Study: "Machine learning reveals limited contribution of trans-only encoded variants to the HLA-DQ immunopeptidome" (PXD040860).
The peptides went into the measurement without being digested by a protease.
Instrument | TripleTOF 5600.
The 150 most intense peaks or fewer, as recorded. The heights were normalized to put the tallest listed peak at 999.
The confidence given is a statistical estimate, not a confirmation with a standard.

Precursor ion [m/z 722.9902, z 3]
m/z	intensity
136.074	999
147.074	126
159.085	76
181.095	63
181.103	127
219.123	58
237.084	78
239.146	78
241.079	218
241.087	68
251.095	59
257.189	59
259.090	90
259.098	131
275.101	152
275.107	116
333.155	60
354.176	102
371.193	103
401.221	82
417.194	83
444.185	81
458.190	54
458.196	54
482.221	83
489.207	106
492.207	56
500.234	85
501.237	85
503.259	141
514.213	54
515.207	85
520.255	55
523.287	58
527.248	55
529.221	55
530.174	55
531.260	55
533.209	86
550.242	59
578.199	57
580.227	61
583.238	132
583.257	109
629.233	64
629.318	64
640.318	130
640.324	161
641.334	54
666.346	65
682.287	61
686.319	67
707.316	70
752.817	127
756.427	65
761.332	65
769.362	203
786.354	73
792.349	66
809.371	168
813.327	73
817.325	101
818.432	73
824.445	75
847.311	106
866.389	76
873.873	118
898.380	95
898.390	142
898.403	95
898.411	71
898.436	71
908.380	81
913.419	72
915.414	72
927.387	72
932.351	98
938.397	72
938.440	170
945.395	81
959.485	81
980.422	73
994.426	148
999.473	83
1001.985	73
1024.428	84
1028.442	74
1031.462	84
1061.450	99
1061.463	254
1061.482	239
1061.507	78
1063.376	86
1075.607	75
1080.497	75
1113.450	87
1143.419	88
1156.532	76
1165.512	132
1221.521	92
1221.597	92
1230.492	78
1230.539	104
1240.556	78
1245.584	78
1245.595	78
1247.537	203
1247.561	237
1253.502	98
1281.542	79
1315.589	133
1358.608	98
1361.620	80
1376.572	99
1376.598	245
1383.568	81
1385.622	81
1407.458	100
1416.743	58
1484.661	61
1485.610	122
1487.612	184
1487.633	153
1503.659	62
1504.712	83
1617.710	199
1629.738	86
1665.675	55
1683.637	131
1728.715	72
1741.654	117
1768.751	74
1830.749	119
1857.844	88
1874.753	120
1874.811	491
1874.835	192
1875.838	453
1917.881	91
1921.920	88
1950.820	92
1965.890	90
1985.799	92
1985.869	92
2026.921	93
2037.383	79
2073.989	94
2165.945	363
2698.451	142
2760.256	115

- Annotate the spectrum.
  147.074 [y1]; 503.259 [y4]; 640.318 [y5]; 769.362 [y6]; 898.403 [y7]; 1061.463 [y8]; 1247.537 [y9]; 1376.598 [y10]; 752.817 [y11++]; 1617.710 [y12]; 809.371 [y12++]; 873.873 [y13++]; 1875.838 [y14]; 938.440 [y14++]; 259.090 [y2-NH3]; 1230.539 [y9-NH3]; 1358.608 [y10-H2O]; 1487.612 [y11-NH3]; 1728.715 [y13-H2O]; 1857.844 [y14-H2O]; 1985.869 [y15-H2O]; 275.101 [b2-NH3]; 533.209 [b4-NH3]; 1874.811 [b14-NH3]; 371.193 [int(EIQ)]; 444.185 [int(QEW)]; 500.234 [int(QEEI)]; 136.074 [imm. Y]

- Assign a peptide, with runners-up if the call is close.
  1. YQEEIQEWYEEHAREQ | 99%